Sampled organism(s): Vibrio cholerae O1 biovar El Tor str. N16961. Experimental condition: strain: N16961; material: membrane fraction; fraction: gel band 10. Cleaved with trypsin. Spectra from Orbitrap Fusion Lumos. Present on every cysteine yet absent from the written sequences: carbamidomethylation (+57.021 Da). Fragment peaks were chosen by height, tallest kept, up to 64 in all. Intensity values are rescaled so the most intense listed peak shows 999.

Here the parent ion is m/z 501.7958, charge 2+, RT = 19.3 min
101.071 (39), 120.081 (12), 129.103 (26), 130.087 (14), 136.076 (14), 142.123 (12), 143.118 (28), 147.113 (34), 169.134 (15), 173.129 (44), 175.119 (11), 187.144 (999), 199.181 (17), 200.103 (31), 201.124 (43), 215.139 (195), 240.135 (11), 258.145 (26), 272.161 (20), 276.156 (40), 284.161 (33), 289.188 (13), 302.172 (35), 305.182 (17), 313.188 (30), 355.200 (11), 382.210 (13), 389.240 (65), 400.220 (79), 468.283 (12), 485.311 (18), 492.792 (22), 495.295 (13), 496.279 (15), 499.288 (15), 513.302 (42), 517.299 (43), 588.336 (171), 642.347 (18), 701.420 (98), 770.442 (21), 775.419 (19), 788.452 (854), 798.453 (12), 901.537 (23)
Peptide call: TLSLAQIEK
Conf.: very high, 99%
Mods: none | Explained intensity: 91% | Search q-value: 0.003 | Precursor neutral mass: 1001.577 Da | Termini: one end was not made by the enzyme | Order not shown by the fragments: none
Peaks accounted for: 187.144 = a2 | 788.452 = y7 | 215.139 = b2 | 588.336 = y5 | 701.420 = y6 | 400.220 = internal-SLAQ | 389.240 = y3 | 173.129 = internal-LS-CO | 517.299 = y4 | 201.124 = internal-LS | 276.156 = y2 | 101.071 = Imm-Q | 302.172 = b3 | 147.113 = y1 | 284.161 = b3-H2O | 200.103 = internal-AQ | 313.188 = internal-LAQ | 258.145 = y2-H2O | 129.103 = y1-H2O | 901.537 = y8 | 492.792 = precursor-H2O^2+ | 770.442 = y7-H2O | 272.161 = internal-SLA | 499.288 = y4-H2O | 130.087 = y1-NH3 | 468.283 = b5-H2O